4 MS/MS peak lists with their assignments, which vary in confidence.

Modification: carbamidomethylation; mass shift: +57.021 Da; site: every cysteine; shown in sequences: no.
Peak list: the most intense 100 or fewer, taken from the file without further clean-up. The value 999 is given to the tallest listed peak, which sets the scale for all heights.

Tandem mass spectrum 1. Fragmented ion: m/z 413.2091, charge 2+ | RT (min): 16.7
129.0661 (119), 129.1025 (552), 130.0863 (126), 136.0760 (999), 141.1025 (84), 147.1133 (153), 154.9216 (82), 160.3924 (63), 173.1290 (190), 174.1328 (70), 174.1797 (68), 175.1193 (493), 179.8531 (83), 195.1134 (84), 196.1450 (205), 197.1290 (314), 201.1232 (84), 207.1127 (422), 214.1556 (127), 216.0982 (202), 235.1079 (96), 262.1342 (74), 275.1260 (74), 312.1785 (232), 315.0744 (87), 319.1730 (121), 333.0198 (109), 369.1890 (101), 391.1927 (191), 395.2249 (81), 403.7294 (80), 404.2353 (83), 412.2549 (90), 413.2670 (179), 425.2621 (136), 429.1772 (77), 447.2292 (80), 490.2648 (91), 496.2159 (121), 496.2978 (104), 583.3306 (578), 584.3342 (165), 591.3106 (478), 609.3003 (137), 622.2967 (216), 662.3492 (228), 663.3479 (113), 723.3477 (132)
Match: YATVSER (confidence 0.90)
Molecular formula: C35H56N10O13
Backbone bonds with an ion: 5 of 6
Protein's organism: Homo sapiens
Observed mass: 824.404 Da
Identified fragments:
y1: 175.1193
y3: 391.1927
y4: 490.2648
y5: 591.3106
y6: 662.3492
b2: 235.1079
a2: 207.1127
imm(Y): 136.0760
y6 M+1: 663.3479

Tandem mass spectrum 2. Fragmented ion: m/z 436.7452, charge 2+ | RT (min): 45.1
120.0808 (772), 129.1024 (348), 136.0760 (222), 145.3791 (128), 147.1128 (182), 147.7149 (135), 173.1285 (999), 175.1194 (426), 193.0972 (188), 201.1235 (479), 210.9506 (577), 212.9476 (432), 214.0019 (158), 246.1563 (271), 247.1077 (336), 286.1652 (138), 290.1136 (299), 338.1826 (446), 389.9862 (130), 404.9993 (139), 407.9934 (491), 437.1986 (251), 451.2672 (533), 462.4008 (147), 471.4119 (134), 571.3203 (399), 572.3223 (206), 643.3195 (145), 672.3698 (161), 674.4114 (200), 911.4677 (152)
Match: SLTPLDAR (confidence 0.65) / other (confidence 0.35)
Observed mass: 871.476 Da
Identified fragments:
y1: 175.1194
y2: 246.1563
y5: 571.3203
y5++: 286.1652
y6: 672.3698
b2: 201.1235
a2: 173.1285
y5 M+1: 572.3223

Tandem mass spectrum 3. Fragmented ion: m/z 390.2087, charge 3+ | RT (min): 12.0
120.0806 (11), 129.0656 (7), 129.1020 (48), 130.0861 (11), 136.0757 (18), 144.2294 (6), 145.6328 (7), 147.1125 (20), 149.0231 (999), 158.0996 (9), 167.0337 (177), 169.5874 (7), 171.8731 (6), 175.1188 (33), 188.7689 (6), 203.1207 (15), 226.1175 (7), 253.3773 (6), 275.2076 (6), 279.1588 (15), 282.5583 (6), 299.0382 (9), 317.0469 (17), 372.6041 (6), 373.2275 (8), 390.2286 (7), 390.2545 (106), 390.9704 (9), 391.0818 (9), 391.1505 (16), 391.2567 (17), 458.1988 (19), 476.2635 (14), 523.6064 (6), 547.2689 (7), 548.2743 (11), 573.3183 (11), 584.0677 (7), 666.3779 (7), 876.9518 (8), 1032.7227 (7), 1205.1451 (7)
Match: unassigned
Observed mass: 1167.604 Da

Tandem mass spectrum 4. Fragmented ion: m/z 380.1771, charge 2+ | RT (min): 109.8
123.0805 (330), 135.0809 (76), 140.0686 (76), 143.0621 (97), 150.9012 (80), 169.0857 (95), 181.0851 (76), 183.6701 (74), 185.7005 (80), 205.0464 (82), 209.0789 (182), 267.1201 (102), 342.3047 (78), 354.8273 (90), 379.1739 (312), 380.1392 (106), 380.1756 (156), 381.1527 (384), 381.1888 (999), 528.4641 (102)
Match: none found
Observed mass: 758.340 Da

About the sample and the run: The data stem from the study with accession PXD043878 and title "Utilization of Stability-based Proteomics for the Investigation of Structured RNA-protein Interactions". Species of origin: Homo sapiens. The sample: strain: LNCaP; material: nuclear lysate. Cleaved with trypsin. The spectra come from Orbitrap Exploris 480, and fragmentation was by HCD.